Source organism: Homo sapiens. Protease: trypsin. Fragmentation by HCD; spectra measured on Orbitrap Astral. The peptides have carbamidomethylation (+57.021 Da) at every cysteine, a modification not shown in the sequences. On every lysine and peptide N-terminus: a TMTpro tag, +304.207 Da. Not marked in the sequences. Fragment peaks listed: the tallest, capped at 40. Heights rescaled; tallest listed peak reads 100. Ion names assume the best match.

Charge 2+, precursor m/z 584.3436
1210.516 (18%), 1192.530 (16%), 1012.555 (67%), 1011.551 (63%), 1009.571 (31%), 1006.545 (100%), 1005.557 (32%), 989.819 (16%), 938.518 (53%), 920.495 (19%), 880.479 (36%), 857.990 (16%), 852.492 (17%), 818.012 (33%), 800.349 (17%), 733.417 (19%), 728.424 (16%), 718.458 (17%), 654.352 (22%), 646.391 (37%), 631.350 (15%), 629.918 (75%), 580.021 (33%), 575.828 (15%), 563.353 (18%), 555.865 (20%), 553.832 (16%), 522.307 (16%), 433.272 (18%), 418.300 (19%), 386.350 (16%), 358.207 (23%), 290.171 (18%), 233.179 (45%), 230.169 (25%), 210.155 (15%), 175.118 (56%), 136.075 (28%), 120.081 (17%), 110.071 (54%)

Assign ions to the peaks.
| m/z | ion |
|---|---|
| 175.118 | y1 |
| 522.307 | y4 |
| 418.300 | b1 |
| 646.391 | b3 |
| 733.417 | b4 |
| 880.479 | b5 |
| 852.492 | a5 |
| 575.828 | precursor-NH3^2 |
| 120.081 | immonium F |

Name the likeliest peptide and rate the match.
INNSFLR
Estimated confidence: highly likely, 95%